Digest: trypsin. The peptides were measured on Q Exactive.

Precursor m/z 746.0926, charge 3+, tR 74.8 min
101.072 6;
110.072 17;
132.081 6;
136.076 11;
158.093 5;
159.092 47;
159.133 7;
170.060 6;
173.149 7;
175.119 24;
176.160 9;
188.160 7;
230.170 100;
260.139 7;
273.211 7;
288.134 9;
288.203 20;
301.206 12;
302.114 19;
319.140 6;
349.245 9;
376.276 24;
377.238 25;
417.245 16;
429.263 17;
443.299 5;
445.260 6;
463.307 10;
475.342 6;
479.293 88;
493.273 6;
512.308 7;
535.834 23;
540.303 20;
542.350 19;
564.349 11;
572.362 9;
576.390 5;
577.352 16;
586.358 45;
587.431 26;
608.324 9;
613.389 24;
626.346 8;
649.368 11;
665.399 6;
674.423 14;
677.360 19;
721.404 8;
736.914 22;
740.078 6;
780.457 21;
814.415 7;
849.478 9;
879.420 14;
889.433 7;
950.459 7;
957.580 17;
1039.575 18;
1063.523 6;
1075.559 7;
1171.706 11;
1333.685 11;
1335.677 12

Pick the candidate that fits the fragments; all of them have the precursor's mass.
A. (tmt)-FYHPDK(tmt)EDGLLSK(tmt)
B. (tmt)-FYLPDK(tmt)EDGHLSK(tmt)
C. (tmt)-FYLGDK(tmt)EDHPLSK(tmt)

Answer: A ((tmt)-FYHPDK(tmt)EDGLLSK(tmt)). b and y ions that find a matching peak: 9 for A, 5 for B and 5 for C.

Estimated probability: 99%
Fragment assignments: whole tag at 230.170 | b1 at 377.238 | y1 at 376.276 | y10^2 at 780.457 | b2 at 540.303 | b3 at 677.360 | Imm-H at 110.072 | y8^2 at 674.423 | a3 at 649.368 | Imm-Y at 136.076 | y2 at 463.307 | a1 at 349.245 | internal-PDK(tmt)ED at 814.415 | a2 at 512.308 | b5 at 889.433 | precursor-H2O^3 at 740.078 | y3 at 576.390